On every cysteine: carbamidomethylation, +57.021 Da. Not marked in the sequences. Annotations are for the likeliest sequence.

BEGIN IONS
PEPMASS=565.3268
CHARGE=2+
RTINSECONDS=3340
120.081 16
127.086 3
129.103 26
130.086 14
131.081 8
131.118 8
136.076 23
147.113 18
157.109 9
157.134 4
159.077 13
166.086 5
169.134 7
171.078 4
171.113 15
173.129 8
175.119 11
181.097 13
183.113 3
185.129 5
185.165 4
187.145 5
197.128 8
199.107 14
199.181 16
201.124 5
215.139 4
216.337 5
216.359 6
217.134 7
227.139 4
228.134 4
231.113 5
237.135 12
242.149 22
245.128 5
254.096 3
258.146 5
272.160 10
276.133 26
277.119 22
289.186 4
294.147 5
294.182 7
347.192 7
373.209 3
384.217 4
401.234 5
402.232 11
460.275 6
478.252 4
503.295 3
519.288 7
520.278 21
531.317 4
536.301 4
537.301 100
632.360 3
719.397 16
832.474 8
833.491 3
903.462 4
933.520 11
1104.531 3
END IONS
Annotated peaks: 147.113 -> y1 +K, 347.192 -> y3 +AE, 460.275 -> y4 +L, 531.317 -> y5 +A, 632.360 -> y6 +T, 719.397 -> y7 +S, 832.474 -> y8 +I, 933.520 -> y9 +T, 197.128 -> b2 +VP, 129.103 -> y1-H2O, 130.086 -> y1-NH3, 258.146 -> y2-H2O, 169.134 -> a2
Candidate: VPTISTALAEK, almost certain
Bonds covered: 8 of 10 | Species: Proteus mirabilis | Observed mass: 1128.639 Da | Order taken from the database: V1-P2, A9-E10

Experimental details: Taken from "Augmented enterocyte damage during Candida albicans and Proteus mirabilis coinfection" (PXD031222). The study's record names Candida albicans and Proteus mirabilis HI4320. Recorded for this sample: strain: HI4320; medium: KBM cell culture medium; treatment: none (unconditioned medium); time: 5 h. For digestion, trypsin was used. Measurements were performed with Q Exactive HF as the instrument.